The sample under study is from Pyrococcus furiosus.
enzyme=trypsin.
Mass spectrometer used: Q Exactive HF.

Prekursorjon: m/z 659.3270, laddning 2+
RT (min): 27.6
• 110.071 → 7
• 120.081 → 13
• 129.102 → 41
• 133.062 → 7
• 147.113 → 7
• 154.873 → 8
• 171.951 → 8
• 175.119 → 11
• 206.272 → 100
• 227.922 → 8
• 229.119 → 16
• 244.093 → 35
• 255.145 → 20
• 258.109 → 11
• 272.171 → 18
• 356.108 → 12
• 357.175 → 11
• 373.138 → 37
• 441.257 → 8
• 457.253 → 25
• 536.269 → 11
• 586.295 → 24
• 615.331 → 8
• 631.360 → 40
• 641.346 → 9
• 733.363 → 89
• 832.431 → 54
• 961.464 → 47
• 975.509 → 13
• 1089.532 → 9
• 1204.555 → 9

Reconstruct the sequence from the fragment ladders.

For the precursor at m/z 659.3270 in charge state 2+, the neutral mass is 1316.639 Da.

From the C-terminus, the y series, with water plus one proton (19.018) as its origin:
y1 175.119: +156.101 = R
y2 272.171: +97.052 = P
y4 457.253: +185.082 = a gap (could be A + N, or G + Q, in either order)
y5 586.295: +129.042 = E
y6 733.363: +147.068 = F
y7 832.431: +99.068 = V
y8 961.464: +129.033 = E
y9 1089.532: +128.068 = Q
y10 1204.555: +115.023 = D
MH+ - last y ion: 113.09 = L/I

b fragments, read from the N-terminus, starting with one proton (1.007):
b2 229.119: +228.112 = a gap (could be D + L/I, or E + V, or M + P, in either order)
b3 357.175: +128.056 = Q

These singly charged ions give only part of the sequence: LDQEVFE<gap 185.082>PR. L = Leu or Ile.

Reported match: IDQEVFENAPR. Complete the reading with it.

185.082 = NA (calculated 185.080)
Peptide mass: 1316.636 Da (calculated).

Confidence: very high, 99%
Labelled peaks:
y1	175.119
y2	272.171
y4	457.253
y5	586.295
y6	733.363
y7	832.431
y8	961.464
y9	1089.532
y10	1204.555
b2	229.119
b3	357.175
y2-NH3	255.145
y9-H2O^2+	536.269
int(DQ)	244.093
int(QE)	258.109
int(DQE)	373.138
Imm-F	120.081